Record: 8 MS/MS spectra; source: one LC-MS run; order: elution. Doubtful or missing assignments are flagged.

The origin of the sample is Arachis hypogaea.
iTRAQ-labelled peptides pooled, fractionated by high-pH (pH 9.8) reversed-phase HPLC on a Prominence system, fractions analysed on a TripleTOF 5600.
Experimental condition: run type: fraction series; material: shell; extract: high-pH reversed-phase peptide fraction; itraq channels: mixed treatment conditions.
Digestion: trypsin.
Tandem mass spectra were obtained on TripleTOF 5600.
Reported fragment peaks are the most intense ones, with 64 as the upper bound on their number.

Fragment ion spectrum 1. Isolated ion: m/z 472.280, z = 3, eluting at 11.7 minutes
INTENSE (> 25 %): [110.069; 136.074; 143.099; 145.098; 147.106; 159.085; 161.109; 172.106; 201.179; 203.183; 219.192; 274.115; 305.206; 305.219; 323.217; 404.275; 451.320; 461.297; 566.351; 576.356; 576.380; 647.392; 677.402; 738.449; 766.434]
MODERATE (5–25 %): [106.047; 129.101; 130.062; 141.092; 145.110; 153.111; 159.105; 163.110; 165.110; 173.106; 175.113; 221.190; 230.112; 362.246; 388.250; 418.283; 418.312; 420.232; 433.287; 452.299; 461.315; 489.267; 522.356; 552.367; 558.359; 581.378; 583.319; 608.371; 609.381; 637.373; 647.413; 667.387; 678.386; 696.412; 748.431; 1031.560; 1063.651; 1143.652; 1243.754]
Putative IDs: {"(itraq8)-TLGAMADK(itraq8)": 0.60, "none of these": 0.40}
Annotated peaks:
451.320 → y1 +K(itraq8)
566.351 → y2 +D
637.373 → y3 +A
420.232 → y5++ +AM
576.356 → b3 +(itraq8)-TLG
647.413 → b4 +A
558.359 → b3-H2O

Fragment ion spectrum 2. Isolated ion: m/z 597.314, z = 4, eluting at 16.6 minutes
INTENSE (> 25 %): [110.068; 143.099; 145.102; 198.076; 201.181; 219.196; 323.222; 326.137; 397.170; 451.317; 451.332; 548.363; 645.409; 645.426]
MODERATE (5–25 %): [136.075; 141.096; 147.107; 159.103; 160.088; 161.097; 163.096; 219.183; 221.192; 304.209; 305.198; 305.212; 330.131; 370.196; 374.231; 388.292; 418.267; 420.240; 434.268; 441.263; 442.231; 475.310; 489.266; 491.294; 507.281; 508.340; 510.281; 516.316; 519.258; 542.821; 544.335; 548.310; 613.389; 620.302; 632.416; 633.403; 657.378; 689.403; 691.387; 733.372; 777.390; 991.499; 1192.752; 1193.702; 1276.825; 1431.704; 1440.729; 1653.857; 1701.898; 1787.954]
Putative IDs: {"(itraq8)-WGHDK(itraq8)YEEITSQER": 0.50, "none of these": 0.50}
Annotated peaks:
519.258 → y4
620.302 → y5 +T
733.372 → y6 +I
491.294 → b1 +(itraq8)-W
548.310 → b2 +G
1653.857 → b8
657.378 → a3
136.075 → Imm-Y
305.212 → cleaved tag

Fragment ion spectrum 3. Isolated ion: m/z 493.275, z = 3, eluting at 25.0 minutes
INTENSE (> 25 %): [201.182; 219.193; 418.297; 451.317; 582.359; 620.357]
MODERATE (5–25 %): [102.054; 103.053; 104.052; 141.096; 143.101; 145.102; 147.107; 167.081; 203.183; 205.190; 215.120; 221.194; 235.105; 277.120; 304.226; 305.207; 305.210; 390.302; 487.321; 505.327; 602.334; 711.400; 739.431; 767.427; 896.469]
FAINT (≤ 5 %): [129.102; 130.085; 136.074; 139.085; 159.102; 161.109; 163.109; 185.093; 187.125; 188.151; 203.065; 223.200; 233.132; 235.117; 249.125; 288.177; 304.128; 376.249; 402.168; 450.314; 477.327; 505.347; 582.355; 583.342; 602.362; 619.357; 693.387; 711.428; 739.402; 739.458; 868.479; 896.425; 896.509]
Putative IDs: {"(itraq8)-ISDFEMK(itraq8)": 0.95}
Annotated peaks:
451.317 → y1 +K(itraq8)
582.359 → y2 +M
711.400 → y3 +E
418.297 → b1 +(itraq8)-I
505.327 → b2 +S
620.357 → b3 +D
767.427 → b4 +F
896.469 → b5 +E
693.387 → y3-H2O
487.321 → b2-H2O
390.302 → a1
477.327 → a2
739.431 → a4
203.065 → internal SD
249.125 → internal FE-CO
277.120 → internal FE
102.054 → Imm-E
104.052 → Imm-M
305.210 → cleaved tag

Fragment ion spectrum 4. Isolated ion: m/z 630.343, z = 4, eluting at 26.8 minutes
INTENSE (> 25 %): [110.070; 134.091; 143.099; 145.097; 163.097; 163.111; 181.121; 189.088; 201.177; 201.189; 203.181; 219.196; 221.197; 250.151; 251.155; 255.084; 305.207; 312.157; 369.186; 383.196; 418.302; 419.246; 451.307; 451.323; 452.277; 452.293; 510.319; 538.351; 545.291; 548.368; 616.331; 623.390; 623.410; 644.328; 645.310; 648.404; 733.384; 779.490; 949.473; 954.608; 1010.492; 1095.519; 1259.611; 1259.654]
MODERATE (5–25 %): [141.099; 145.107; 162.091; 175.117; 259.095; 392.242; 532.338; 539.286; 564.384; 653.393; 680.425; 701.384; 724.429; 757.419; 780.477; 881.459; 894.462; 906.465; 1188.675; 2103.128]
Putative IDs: none found

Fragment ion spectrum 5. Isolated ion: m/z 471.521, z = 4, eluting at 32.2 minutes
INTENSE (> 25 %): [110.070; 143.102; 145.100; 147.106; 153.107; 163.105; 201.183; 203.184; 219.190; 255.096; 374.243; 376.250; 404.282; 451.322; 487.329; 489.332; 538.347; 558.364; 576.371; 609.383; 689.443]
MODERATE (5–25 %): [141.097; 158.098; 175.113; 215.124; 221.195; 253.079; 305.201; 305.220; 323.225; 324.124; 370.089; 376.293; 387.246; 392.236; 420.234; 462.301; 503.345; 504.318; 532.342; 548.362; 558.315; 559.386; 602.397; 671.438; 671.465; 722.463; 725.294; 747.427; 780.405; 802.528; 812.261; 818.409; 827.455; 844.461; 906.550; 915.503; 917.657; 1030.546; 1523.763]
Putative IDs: none found

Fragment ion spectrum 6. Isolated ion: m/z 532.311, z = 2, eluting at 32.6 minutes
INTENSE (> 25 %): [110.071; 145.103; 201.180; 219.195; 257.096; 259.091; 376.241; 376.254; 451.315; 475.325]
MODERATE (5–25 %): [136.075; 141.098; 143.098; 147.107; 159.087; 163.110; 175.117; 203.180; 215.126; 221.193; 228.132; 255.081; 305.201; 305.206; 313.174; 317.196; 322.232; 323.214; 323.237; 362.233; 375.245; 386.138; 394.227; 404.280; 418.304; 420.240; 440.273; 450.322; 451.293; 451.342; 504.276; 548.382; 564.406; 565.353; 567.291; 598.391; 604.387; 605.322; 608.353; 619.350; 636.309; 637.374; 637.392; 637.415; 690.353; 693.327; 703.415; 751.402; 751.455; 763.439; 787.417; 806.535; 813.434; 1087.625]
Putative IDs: not identified

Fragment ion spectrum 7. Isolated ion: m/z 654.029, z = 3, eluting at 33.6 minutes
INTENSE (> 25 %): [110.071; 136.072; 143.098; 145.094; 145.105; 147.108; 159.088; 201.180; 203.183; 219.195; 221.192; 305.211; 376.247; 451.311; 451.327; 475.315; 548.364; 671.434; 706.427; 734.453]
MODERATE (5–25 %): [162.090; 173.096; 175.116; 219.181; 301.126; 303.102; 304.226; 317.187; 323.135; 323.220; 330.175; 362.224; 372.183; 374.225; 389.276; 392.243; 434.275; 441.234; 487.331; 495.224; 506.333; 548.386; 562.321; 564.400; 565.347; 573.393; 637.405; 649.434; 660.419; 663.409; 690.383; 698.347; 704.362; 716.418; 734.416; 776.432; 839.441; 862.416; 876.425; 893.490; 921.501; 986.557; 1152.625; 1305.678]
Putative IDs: {"(itraq8)-AVPVLANDTAEELASR": 0.55, "none of these": 0.45}
Annotated peaks:
175.116 → y1 +R
704.362 → y6
876.425 → y8 +TA
376.247 → b1 +(itraq8)-A
475.315 → b2 +V
671.434 → b4 +PV
305.211 → cleaved tag

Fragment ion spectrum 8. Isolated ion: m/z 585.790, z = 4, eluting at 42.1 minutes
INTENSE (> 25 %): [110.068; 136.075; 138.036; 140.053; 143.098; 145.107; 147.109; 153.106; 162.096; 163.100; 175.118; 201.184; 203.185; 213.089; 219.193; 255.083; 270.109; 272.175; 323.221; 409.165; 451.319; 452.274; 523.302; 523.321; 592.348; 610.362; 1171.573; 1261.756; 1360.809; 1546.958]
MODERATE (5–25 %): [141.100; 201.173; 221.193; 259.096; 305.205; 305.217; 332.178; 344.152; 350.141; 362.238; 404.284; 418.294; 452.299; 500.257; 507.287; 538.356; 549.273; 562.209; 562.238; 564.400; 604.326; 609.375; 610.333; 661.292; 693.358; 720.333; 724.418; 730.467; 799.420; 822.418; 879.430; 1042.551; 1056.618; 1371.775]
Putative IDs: unassigned